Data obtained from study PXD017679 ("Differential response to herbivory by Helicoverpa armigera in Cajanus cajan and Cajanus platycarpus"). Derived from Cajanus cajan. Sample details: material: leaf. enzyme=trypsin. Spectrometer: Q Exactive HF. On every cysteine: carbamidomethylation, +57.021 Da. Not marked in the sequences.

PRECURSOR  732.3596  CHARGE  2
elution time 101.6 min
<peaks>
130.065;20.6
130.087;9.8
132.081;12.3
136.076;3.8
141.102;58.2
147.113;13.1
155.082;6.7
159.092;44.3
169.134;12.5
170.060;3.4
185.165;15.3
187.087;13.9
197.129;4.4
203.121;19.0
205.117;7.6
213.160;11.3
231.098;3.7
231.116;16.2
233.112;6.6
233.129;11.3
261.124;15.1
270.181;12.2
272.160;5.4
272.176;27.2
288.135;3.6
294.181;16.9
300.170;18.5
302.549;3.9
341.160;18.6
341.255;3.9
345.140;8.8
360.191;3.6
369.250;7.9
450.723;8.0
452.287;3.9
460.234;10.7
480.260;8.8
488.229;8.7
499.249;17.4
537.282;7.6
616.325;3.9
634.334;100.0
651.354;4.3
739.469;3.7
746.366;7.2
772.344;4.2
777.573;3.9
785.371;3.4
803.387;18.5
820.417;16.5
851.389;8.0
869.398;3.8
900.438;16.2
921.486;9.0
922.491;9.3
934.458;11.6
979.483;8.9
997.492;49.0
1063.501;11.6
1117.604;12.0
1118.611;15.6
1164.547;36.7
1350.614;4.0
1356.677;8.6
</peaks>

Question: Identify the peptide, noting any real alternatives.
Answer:
1. IWTENWPGWFK: 99%

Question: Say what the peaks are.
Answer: y1-NH3 = 130.087, y1 = 147.113, immonium W = 159.092, a2 = 272.176, y2 = 294.181, b2 = 300.170, internal WPG = 341.160, internal TEN = 345.140, y3 = 480.260, internal PGWF = 488.229, y4 = 537.282, y5 = 634.334, y6-NH3 = 803.387, y6 = 820.417, y7 = 934.458, y8 = 1063.501, y9 = 1164.547, y10 = 1350.614

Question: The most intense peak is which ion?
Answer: m/z: 634.334 | Ion: y5 | Description: the last 5 residues (PGWFK), charge 1+

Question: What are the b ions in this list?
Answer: b2.